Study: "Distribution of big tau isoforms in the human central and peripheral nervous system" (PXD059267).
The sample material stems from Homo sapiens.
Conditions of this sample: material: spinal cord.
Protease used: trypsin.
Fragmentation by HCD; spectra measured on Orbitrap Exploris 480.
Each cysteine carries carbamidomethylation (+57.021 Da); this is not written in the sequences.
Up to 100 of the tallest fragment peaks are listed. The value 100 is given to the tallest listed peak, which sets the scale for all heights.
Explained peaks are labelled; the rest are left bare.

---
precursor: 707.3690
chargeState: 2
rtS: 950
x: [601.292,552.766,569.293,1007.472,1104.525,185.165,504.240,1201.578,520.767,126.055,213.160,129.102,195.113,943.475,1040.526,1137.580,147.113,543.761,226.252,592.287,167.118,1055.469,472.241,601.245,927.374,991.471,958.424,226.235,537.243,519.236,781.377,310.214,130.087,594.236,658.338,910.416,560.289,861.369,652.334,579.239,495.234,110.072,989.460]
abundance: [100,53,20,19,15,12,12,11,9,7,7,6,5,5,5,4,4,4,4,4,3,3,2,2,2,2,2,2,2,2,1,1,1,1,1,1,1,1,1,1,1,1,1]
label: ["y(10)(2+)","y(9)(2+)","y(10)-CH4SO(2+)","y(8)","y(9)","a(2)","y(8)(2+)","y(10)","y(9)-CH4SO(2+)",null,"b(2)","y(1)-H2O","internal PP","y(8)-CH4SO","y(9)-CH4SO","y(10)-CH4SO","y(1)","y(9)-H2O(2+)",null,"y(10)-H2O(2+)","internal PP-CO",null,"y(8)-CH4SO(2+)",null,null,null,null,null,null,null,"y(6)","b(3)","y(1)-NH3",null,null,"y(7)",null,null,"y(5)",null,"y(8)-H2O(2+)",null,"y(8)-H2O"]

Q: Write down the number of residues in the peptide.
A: The peptide has 12 residues.

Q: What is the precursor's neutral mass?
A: Using (m/z − 1.00728) × 2, the mass is 1412.723 Da.

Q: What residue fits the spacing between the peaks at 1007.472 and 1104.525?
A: Here the gap is 97.053, a match for proline (P) with its residue mass of 97.053.

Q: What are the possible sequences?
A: VLPPPEEEM[Oxidation]TKK, probability 99%

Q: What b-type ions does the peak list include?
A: b2 and b3.

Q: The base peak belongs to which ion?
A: The identity of the m/z 601.292 peak is y(10)(2+): the last 10 residues (PPPEEEMTKK), charge 2+.

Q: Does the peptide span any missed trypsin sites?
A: Yes; the enzyme missed 1, after K11.